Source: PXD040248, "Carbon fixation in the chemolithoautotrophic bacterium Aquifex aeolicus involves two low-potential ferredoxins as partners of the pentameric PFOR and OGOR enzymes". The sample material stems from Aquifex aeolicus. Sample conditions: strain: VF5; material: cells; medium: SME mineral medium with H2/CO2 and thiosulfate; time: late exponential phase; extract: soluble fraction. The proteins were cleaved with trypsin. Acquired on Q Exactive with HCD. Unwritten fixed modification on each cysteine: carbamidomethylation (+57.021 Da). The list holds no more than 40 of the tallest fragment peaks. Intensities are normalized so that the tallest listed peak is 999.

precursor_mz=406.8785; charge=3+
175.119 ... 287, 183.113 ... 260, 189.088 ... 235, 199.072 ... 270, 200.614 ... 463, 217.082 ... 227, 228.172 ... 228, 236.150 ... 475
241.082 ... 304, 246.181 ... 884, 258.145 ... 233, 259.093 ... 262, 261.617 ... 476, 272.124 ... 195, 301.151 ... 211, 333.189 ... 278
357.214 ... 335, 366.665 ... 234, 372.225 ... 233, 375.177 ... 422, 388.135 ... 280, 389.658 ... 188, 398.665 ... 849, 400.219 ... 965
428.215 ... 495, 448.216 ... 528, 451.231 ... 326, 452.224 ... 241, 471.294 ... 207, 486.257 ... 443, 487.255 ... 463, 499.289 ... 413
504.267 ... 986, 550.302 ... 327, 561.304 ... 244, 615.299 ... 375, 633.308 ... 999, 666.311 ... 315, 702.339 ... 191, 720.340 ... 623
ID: VKGDVSEEEVK
Certainty: 99%
Modifications: none; Molecular formula: C51H87N13O21; Bond coverage: 6 of 10; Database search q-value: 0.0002; Neutral mass: 1217.614 Da
Annotation:
| m/z | ion |
|---|---|
| 633.308 | y5+ |
| 504.267 | y4+ |
| 400.219 | b4+ |
| 246.181 | y2+ |
| 720.340 | y6+ |
| 200.614 | b4++ |
| 486.257 | y4-H2O+ |
| 499.289 | b5+ |
| 615.299 | y5-H2O+ |
| 357.214 | y3-H2O+ |
| 241.082 | internal EE-H2O |
| 388.135 | internal EEE |
| 199.072 | internal SE-H2O |
| 259.093 | internal EE |
| 189.088 | internal SE-CO |
| 372.225 | a4+ |
| 228.172 | b2+ |
| 217.082 | internal SE |
| 301.151 | internal KGD |
| 471.294 | a5+ |
| 272.124 | internal GDV |
| 702.339 | y6-H2O+ |